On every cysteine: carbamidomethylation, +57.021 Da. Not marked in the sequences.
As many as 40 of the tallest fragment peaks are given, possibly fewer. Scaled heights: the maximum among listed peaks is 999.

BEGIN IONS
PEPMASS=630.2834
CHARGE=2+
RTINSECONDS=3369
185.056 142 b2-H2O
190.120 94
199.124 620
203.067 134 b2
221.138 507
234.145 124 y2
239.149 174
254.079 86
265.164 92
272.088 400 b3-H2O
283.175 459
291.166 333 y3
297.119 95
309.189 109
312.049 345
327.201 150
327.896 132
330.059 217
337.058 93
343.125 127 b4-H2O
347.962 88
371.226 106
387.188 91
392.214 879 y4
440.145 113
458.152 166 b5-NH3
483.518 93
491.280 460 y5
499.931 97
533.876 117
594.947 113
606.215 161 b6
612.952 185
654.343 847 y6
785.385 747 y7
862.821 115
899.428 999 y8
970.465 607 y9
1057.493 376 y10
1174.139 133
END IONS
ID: N[+0.9840]SSANMYVTGSK (0.99)
Mods: deamidation on N1 | Elemental formula: C51H82N14O21S | Theoretical neutral mass: 1258.5500 Da | Error: +1.8 ppm | Explained intensity: 60% | Protein: Cleavage stimulation factor subunit 1 (CSTF1, Q05048) | Position in protein: 271-282 | Observed mass: 1258.552 Da | Order not fixed by the main ion series: N1-S2, S11-K12

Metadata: Sample from Homo sapiens. The sample: run type: fraction series; material: cell lysate tryptic digest; method: 2D SCX-RP UHPLC-MS/MS, long gradients; fraction: SCX 5 mM salt step. Fragmentation type: HCD.